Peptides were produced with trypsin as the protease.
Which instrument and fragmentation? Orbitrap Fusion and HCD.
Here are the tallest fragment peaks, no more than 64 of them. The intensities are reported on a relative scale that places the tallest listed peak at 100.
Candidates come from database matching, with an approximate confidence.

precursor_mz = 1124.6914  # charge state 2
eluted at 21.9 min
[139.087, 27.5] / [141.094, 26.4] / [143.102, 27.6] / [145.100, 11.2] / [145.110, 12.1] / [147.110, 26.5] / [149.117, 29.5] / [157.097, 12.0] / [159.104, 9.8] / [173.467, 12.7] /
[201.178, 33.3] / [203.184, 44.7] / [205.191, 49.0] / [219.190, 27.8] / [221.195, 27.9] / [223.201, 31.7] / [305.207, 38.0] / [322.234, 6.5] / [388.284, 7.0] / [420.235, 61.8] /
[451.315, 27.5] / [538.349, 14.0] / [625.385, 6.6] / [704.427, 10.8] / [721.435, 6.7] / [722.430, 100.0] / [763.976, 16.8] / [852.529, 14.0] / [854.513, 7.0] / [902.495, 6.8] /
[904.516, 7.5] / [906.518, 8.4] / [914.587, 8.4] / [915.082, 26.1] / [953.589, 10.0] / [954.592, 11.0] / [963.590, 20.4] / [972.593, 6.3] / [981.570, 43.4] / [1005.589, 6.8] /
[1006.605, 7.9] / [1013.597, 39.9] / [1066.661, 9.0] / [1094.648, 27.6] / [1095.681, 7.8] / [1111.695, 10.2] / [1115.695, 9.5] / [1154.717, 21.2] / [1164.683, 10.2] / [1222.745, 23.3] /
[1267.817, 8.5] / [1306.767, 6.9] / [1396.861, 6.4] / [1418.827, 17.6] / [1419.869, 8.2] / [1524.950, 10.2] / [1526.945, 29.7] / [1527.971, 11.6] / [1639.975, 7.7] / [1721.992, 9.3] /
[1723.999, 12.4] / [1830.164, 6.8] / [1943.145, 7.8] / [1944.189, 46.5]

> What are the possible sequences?
[iTRAQ8plex]-DK[iTRAQ8plex]EIK[iTRAQ8plex]PSSK[iTRAQ8plex] [99%]

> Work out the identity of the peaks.
y1 451.315; y2 538.349; y3 625.385; y4 722.430; y5 1154.717; y6 1267.817; y7 1396.861; y8++ 915.082; b1 420.235; b2 852.529; b3 981.570; b4 1094.648; b5 1526.945; b5++ 763.976; y4-H2O 704.427; b3-H2O 963.590; a3 953.589; a4 1066.661; p-H2O++ 1115.695; whole tag 305.207; a3 isotope 954.592

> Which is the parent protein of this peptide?
Titin (A0A8D0P1X1), residues 2519 to 2527; it is shared, with other genes numbering 31.